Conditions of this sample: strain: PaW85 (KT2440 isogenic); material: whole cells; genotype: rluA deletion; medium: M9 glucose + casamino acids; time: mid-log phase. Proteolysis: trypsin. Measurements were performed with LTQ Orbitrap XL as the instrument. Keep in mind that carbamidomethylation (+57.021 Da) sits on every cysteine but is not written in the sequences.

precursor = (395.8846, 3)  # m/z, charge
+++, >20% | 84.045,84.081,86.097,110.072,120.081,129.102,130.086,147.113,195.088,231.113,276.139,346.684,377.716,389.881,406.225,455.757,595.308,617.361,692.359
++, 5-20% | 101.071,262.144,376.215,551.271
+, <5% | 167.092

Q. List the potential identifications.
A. QFVGHLQTQK
Confidence in the match: confident, 99%

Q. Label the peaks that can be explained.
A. y7++ (406.225) | y1-H2O (129.102) | immonium F (120.081) | y1 (147.113) | immonium Q-NH3 (84.045) | int. GH (195.088) | immonium K-NH3 (84.081) | y5 (617.361) | immonium H (110.072) | precursor-H2O+++ (389.881) | y6++ (377.716) | y1-NH3 (130.086) | y8++ (455.757) | immonium L/I (86.097) | b2 (276.139) | a1 (101.071) | b5-H2O (551.271) | y3 (376.215) | int. GH-CO (167.092)

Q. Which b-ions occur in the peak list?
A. b2.

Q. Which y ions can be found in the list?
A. y1, y3, y5, y6, y7 and y8.